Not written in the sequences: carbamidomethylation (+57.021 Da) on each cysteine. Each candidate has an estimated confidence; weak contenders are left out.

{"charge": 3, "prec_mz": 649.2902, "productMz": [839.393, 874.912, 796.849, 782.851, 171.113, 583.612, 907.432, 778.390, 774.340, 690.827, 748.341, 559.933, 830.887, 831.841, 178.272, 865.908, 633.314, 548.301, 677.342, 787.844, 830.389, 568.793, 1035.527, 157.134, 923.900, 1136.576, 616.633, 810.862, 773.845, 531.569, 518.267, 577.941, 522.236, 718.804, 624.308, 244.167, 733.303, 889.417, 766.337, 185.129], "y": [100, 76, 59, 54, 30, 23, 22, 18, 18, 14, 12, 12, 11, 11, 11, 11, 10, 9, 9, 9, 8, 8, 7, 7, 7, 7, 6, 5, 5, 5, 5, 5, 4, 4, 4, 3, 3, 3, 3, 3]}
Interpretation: VALS(ph)DDETKETENMRK (prob. 0.99)
Modifications: phosphorylation on S4; Cleavages seen: 12 of 15; Observed mass: 1944.849 Da; Residues the ladder does not order: N13-K16
Peak assignments: 839.393 = y14-H3PO4++ | 874.912 = y15-H3PO4++ | 782.851 = y13-H3PO4++ | 171.113 = b2 | 907.432 = y7 | 778.390 = y6 | 690.827 = y11++ | 748.341 = y12++ | 831.841 = y13++ | 633.314 = y10++ | 548.301 = y4 | 677.342 = y5 | 568.793 = y9++ | 1035.527 = y8 | 157.134 = int. AL-CO | 923.900 = y15++ | 1136.576 = y9 | 616.633 = prec-H3PO4+++ | 518.267 = y8++ | 624.308 = y10-H2O++ | 889.417 = y7-H2O | 185.129 = int. AL

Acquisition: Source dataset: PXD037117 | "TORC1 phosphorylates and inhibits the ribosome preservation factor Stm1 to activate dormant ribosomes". Species listed for the study: Saccharomyces cerevisiae and Homo sapiens. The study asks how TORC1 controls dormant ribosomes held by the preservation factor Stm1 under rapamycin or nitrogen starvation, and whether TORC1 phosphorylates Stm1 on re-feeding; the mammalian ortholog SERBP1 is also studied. Recorded for this sample: extract: phosphopeptides (Fe(III)-IMAC enrichment). Source instrument: Orbitrap Fusion Lumos.